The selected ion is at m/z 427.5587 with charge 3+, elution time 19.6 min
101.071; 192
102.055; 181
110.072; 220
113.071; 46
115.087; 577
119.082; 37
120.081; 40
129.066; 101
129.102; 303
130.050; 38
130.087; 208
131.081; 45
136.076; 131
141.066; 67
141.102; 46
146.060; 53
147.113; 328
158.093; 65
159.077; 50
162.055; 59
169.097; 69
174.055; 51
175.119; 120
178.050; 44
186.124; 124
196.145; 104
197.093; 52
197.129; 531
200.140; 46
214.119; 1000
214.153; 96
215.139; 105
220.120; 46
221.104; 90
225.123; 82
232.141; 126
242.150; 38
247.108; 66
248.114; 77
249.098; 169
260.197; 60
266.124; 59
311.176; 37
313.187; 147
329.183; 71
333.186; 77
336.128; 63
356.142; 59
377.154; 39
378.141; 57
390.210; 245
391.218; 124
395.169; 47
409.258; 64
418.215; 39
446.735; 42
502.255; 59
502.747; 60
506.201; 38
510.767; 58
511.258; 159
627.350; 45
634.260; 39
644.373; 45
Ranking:
1. ELQEHQQQLK	probable, 90%
Modified residues: none; Monoisotopic mass: 1279.6521 Da; Precursor mass error: +1.7 ppm; Matched intensity: 30%; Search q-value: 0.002; Precursor neutral mass: 1279.654 Da
Peak identities:
147.113 → y1
129.102 → y1-H2O
110.072 → imm(H)
130.087 → y1-NH3
101.071 → imm(Q)
102.055 → a1
511.258 → y8-NH3 2+
391.218 → y6 2+
215.139 → a2
225.123 → b2-H2O
260.197 → y2
510.767 → y8-H2O 2+
395.169 → internal-QEH
627.350 → y5-NH3
644.373 → y5
446.735 → y7-H2O 2+
377.154 → internal-QEH-H2O

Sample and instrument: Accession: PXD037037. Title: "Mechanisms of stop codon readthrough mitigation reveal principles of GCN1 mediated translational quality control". Organisms in this study: Caenorhabditis elegans and Homo sapiens. Peptides were produced with trypsin as the protease. The mass spectrometer used was Q Exactive HF, with HCD as the fragmentation method.